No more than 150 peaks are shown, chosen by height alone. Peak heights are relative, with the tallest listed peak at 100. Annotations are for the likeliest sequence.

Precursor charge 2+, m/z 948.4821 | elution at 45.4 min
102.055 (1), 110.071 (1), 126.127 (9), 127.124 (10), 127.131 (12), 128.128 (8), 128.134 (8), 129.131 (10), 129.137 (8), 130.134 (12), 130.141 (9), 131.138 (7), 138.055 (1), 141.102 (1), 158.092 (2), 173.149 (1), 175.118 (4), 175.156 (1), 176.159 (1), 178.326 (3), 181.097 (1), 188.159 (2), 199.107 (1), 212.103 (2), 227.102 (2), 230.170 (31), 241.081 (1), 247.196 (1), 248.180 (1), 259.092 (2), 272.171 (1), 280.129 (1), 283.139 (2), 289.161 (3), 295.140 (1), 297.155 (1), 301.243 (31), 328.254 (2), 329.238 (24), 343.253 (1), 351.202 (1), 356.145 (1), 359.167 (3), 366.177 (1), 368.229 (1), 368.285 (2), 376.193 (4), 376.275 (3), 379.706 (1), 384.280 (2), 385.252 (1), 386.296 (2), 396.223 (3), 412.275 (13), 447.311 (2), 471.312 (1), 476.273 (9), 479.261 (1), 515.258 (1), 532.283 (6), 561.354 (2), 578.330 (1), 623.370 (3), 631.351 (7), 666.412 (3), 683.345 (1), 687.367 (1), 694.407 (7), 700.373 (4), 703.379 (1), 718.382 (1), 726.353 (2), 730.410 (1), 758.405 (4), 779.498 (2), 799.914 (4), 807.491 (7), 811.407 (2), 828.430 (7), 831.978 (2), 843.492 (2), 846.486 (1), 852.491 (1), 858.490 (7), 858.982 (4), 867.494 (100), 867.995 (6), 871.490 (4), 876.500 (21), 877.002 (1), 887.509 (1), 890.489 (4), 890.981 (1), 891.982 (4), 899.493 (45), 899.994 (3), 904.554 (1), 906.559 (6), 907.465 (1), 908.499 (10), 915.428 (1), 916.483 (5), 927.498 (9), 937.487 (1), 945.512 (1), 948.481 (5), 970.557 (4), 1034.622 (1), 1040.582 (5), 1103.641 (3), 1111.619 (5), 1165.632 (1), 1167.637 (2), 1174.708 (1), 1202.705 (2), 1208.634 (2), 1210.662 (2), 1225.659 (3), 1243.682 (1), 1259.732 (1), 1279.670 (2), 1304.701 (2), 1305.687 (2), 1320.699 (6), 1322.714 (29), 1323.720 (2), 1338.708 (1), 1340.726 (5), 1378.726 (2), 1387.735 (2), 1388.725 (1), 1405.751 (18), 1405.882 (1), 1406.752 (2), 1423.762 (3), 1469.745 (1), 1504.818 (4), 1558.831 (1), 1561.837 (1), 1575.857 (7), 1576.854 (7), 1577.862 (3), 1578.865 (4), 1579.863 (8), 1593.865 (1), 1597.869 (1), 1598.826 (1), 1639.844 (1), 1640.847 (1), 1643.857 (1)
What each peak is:
mz,ion
126.127,reporter ion
127.124,reporter ion
127.131,reporter ion
128.128,reporter ion
128.134,reporter ion
129.131,reporter ion
129.137,reporter ion
130.134,reporter ion
130.141,reporter ion
131.138,reporter ion
158.092,y1-NH3
175.118,y1
230.170,intact tag
283.139,internal PNA
289.161,y3
301.243,a1
329.238,b1
359.167,y4-NH3
376.193,y4
396.223,internal PNAI
412.275,b2-CH4SO
476.273,b2
515.258,y6-NH3
532.283,y6
623.370,b4-CH4SO
631.351,y7
687.367,b4
694.407,b5-CH4SO
700.373,y8-H3PO4
730.410,a5
758.405,b5
807.491,b6-CH4SO
828.430,y9-H3PO4
843.492,a6
871.490,b6
899.493,precursor-H3PO4²⁺
899.994,precursor-H3PO4²⁺ iso1
906.559,b7-CH4SO
916.483,precursor-CH4SO²⁺
927.498,y10-H3PO4
948.481,precursor²⁺
970.557,b7
1034.622,b8-CH4SO
1040.582,y11-H3PO4
1111.619,y12-H3PO4
1167.637,b9-H3PO4
1225.659,y13-H3PO4
1322.714,y14-H3PO4
1323.720,y14-H3PO4 iso1
1469.745,y15-H3PO4
Potential peptides:
1) [TMT6plex]-VM[Oxidation]PNAIVQS[Phospho]VGVSGGR - 99%
Theoretical neutral mass: 1894.9539 Da
Bond coverage: 11 of 15
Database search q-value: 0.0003
Precursor neutral mass: 1894.950 Da

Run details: Species of origin: Mus musculus. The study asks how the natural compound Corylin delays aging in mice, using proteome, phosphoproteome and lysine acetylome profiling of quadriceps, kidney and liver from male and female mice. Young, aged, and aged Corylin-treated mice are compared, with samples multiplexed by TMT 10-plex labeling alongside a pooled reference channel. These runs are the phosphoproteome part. Experimental condition: strain: C57BL/6J; material: quadriceps muscle; extract: TiO2 phosphopeptide enrichment (acetyl-lysine flow-through); sex: female; mixed groups: young, aged, aged + Corylin, pooled reference. The peptides come from proteins digested with trypsin. The experiment used Orbitrap Fusion Lumos as its mass spectrometer.